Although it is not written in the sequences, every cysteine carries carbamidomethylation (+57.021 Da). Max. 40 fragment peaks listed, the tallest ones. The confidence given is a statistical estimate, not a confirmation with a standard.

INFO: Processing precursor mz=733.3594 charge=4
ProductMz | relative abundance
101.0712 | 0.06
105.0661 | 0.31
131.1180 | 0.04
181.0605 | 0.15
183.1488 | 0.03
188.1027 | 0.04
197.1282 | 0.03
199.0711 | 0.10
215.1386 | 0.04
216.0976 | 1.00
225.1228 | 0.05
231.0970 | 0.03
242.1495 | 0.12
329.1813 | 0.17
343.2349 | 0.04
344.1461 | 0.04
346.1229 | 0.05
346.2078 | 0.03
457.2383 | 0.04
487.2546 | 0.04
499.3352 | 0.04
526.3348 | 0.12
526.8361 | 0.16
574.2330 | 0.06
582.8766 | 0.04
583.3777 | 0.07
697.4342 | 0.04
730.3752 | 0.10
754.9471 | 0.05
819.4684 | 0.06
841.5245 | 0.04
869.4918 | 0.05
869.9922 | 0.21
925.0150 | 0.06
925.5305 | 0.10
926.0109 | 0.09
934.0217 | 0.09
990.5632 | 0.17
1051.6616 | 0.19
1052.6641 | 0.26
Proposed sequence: ELDGVHYELQATDPTEMDIEVIKER
ID confidence: toss-up
Annotation: 101.0712 = immonium Q, 215.1386 = a2, 225.1228 = b2-H2O, 487.2546 = y12+++, 730.3752 = y12++, 869.4918 = y7-NH3

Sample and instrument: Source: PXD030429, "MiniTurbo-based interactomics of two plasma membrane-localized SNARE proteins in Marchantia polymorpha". The material is from Marchantia polymorpha. Proteins were proteolysed with trypsin. The fragmentation method was HCD, and the measurements were made on Q Exactive.